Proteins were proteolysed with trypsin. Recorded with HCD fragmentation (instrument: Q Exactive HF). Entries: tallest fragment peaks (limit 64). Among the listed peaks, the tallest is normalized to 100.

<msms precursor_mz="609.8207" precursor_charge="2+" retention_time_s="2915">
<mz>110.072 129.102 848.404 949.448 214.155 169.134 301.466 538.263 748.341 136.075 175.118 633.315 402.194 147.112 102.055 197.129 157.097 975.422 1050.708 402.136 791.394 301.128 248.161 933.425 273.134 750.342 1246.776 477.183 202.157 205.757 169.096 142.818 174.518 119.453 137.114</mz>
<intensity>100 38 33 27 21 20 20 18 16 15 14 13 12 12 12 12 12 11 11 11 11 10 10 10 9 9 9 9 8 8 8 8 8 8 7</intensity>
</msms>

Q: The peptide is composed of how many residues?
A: It has 13 residues.

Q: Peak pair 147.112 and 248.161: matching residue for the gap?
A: The interval measures 101.049 and matches threonine (T), residue mass 101.048.

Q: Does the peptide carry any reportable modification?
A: No, there is none to report.

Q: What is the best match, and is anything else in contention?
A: GVLTGGDSGQVTK [0.99]

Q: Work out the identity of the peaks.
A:
a2 129.102
y1 147.112
b2 157.097
y2 248.161
y8 791.394
y9 848.404
y10 949.448

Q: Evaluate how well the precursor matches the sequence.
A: Calculated m/z 609.8199 implies an error of +1.4 ppm.